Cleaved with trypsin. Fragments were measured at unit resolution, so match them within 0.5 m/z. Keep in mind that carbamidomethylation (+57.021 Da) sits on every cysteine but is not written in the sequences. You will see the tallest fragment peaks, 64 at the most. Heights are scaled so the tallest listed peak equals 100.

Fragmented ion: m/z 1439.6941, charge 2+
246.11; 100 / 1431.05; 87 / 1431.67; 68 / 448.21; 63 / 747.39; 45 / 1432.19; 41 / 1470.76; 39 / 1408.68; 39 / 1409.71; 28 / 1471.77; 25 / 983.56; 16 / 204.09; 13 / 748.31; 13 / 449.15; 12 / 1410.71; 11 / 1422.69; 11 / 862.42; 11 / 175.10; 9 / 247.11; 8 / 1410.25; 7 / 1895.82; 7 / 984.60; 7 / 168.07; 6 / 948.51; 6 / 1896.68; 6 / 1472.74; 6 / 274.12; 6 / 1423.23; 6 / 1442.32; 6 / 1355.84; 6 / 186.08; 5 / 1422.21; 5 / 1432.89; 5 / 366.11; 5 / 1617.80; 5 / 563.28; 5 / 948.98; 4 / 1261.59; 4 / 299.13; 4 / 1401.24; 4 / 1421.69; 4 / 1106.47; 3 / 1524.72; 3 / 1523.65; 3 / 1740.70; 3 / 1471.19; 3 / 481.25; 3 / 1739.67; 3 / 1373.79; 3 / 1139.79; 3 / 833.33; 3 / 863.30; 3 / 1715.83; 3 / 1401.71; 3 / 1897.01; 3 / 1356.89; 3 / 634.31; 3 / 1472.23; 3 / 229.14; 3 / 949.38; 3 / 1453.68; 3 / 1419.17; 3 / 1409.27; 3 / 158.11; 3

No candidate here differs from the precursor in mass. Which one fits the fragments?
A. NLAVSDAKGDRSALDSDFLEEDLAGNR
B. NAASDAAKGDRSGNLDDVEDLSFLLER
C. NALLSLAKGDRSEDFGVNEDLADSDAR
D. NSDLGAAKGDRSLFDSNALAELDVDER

Select C (NALLSLAKGDRSEDFGVNEDLADSDAR). The b and y ion matches total 5 for A, 3 for B, 20 for C and 2 for D.

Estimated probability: 99%
Ion assignments: 246.11 = y2 | 1431.05 = prec-18^2 | 1431.67 = prec-17^2 | 448.21 = y4 | 747.39 = y7 | 1470.76 = b14 | 1408.68 = y13 | 983.56 = b10 | 748.31 = y7 iso1 | 449.15 = y4 iso1 | 862.42 = y8 | 175.10 = y1 | 1895.82 = y17 | 984.60 = b10 iso1 | 168.07 = b2-18 | 948.51 = y17^2 | 1896.68 = y17 iso1 | 1355.84 = b13 | 186.08 = b2 | 1617.80 = b15 | 563.28 = y5 | 1261.59 = y12 | 299.13 = b3 | 1524.72 = y14 iso1 | 1523.65 = y14 | 1740.70 = y16 iso1 | 481.25 = b5-18 | 1739.67 = y16 | 1373.79 = y26-18^2 | 1139.79 = b11 | 863.30 = y8 iso1 | 1356.89 = b13 iso1 | 634.31 = y6 | 229.14 = y2-17 | 1453.68 = b14-17